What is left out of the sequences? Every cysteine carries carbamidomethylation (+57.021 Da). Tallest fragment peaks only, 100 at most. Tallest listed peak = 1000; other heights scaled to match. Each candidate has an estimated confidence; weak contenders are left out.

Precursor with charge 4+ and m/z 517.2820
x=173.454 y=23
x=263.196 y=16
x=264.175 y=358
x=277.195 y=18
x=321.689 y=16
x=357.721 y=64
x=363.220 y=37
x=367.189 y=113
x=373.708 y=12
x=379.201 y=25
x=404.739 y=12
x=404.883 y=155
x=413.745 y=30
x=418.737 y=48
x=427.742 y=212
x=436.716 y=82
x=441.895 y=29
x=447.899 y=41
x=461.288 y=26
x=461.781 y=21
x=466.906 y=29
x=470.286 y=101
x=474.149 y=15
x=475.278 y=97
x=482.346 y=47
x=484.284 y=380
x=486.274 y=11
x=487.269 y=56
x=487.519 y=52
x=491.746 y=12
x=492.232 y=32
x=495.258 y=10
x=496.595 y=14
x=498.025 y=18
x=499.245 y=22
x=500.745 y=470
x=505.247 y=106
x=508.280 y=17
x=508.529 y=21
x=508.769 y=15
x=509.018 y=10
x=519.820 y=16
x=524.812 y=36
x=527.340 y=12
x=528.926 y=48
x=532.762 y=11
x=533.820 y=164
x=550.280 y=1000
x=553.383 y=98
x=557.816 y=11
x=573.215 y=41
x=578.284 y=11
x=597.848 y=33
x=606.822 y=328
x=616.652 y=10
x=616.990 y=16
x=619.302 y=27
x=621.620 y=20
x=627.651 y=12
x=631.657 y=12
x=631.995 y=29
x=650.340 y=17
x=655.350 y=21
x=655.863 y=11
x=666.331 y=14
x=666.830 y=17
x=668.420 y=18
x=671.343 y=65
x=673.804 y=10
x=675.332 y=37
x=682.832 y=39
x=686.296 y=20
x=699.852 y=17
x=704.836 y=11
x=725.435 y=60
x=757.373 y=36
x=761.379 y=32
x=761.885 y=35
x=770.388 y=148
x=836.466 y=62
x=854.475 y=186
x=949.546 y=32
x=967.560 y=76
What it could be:
1. VRILAN[+0.9840]GEIVQDDDPRVR - 0.99
Molecular formula: C87H148N28O30 | Calculated monoisotopic mass: 2065.0916 Da | Precursor error: +3.5 ppm | Backbone bonds with an ion: 11 of 17 | Neutral mass: 2065.099 Da | Stretches of unproven order: V1-L4, P15-R18
Identified fragments: 527.340 = y4 | 264.175 = y4++ | 321.689 = y5++ | 379.201 = y6++ | 436.716 = y7++ | 500.745 = y8++ | 550.280 = y9++ | 367.189 = y9+++ | 606.822 = y10++ | 404.883 = y10+++ | 671.343 = y11++ | 447.899 = y11+++ | 699.852 = y12++ | 466.906 = y12+++ | 757.373 = y13++ | 505.247 = y13+++ | 528.926 = y14+++ | 482.346 = b4 | 553.383 = b5 | 277.195 = b5++ | 725.435 = b7 | 363.220 = b7++ | 854.475 = b8 | 427.742 = b8++ | 967.560 = b9 | 484.284 = b9++ | 533.820 = b10++ | 597.848 = b11++ | 770.388 = b14++ | 492.232 = y8-NH3++ | 836.466 = b8-H2O | 418.737 = b8-H2O++ | 949.546 = b9-H2O | 475.278 = b9-H2O++ | 524.812 = b10-H2O++ | 761.379 = b14-H2O++ | 474.149 = int(QDDD) | 761.885 = b14-H2O++ isotope

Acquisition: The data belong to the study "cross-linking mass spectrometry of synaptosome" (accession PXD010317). organism=Mus musculus. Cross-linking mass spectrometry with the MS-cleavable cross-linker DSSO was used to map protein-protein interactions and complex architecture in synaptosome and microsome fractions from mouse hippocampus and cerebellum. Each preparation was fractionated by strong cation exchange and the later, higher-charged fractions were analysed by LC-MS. Experimental condition: run type: fraction series; strain: C57BL/6; material: cerebellum; extract: synaptosome fraction; treatment: DSSO cross-linking; fraction: SCX fraction 18. The digesting enzyme was trypsin. The peptide ions were fragmented by CID; the mass spectrometer was LTQ Orbitrap Elite.